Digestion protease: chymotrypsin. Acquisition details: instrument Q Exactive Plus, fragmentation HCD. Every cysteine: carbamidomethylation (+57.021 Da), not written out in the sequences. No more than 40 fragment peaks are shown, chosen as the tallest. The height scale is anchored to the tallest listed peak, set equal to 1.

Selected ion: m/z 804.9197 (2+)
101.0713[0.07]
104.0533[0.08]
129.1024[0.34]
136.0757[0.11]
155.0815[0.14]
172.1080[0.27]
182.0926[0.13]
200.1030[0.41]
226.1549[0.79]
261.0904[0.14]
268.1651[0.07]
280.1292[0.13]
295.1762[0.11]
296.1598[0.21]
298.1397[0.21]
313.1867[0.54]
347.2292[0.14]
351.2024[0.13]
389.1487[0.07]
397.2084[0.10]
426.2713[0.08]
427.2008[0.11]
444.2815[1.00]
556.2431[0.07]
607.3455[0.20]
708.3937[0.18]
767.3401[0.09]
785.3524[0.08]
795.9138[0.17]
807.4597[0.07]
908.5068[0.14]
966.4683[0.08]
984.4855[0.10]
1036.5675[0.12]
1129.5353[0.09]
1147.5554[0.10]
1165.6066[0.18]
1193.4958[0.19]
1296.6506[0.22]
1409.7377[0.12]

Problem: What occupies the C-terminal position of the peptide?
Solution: Residue: leucine or isoleucine (L/I).

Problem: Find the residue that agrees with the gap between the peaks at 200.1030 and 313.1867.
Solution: Measured gap 113.0837 versus residue mass 113.0841: a match to leucine or isoleucine (L/I).

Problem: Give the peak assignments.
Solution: {"a1": 101.0713, "imm(M)": 104.0533, "imm(Y)": 136.0757, "a2": 172.1080, "b2-H2O": 182.0926, "b2": 200.1030, "internal-PK": 226.1549, "internal-ME": 261.0904, "b3-H2O": 295.1762, "b3-NH3": 296.1598, "b3": 313.1867, "y3": 347.2292, "internal-MEQ": 389.1487, "y4-H2O": 426.2713, "b4-NH3": 427.2008, "y4": 444.2815, "b5-NH3": 556.2431, "y5": 607.3455, "y6": 708.3937, "b7-NH3": 785.3524, "parent-H2O^2+": 795.9138, "y7": 807.4597, "y8": 908.5068, "b9-H2O": 984.4855, "y9": 1036.5675, "b10-H2O": 1147.5554, "y10": 1165.6066, "y11": 1296.6506, "y12": 1409.7377}

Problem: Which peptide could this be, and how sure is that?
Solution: QAIMEQTVTYPKSL (prob. 99%)

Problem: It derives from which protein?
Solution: Protein kinase C gamma type (PRKCG, P05129), residues 565 to 578.